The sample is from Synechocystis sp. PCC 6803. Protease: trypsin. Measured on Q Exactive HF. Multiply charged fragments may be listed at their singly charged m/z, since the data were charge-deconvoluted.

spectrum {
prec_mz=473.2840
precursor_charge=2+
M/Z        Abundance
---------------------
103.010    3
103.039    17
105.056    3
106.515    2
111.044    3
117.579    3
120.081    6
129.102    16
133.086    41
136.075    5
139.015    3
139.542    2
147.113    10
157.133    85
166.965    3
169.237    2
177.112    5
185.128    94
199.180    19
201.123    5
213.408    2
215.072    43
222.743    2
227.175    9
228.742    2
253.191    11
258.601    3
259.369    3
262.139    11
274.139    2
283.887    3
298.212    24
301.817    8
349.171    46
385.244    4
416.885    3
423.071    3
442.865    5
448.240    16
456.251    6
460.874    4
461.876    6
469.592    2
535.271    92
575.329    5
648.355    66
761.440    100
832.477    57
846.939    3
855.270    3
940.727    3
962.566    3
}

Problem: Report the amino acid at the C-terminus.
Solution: K (lysine).

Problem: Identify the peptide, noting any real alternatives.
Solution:
1) LALLSVSDK | almost certain, 99%

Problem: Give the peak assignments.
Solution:
147.113  y1
262.139  y2
349.171  y3
448.240  y4
535.271  y5
648.355  y6
761.440  y7
832.477  y8
185.128  b2
298.212  b3
129.102  y1-H2O
157.133  a2
199.180  LL-CO internal
201.123  LS internal
227.175  LL internal
274.139  SVS internal
385.244  ALLS internal

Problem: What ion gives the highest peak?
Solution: The peak at m/z 761.440 comes from y7, that is, the last 7 residues (LLSVSDK), charge 1+.

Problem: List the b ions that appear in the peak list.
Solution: b2 and b3.

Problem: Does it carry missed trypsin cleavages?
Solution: There are none.